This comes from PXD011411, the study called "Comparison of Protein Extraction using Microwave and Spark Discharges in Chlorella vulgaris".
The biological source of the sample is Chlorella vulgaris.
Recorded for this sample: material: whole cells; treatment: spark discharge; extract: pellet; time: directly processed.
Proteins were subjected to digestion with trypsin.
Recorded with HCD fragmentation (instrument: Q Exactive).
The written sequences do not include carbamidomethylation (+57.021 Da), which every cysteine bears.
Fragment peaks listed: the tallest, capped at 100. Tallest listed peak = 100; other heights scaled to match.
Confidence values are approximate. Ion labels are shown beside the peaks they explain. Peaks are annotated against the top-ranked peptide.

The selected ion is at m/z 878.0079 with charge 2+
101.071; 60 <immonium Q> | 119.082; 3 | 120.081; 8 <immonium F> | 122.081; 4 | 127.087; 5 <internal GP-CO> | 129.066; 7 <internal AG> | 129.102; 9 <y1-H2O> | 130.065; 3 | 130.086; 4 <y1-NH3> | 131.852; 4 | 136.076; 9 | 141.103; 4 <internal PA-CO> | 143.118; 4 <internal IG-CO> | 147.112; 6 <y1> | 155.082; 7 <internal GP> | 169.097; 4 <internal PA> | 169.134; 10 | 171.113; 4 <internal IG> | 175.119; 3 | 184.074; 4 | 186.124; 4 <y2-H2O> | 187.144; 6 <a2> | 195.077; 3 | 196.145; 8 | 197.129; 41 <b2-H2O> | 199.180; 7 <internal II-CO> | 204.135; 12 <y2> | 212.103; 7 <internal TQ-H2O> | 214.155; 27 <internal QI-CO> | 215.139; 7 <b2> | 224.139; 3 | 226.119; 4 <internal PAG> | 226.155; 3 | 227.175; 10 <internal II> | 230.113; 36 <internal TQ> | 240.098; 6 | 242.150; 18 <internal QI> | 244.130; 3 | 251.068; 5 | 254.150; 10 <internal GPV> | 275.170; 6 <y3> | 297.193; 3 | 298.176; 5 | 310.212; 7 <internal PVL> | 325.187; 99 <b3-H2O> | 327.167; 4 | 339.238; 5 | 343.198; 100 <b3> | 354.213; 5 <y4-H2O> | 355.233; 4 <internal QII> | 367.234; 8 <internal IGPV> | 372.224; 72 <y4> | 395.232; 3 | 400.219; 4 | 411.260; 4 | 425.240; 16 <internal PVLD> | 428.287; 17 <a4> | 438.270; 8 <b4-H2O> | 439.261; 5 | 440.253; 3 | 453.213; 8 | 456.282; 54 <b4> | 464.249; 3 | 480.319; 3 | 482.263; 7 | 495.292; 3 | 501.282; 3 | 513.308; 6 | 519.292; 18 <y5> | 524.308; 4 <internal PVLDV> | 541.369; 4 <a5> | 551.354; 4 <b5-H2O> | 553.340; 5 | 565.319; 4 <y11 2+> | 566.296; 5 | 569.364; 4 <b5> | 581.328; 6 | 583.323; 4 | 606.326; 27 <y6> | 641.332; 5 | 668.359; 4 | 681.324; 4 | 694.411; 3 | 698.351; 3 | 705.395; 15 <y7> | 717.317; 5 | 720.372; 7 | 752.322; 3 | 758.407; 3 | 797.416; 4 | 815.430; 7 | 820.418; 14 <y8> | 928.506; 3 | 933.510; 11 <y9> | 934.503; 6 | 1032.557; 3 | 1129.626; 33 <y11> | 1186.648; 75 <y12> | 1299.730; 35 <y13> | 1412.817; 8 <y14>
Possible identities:
1. ITQIIGPVLDVSFPAGK	very strong
Modified residues: none
Formula: C82H135N19O23
Precursor mass error: +2.0 ppm
Cleavages seen: 14 of 16
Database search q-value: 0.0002
Species: Chlorella vulgaris
Neutral mass: 1754.001 Da
Stretches of unproven order: I1-T2, P7-V8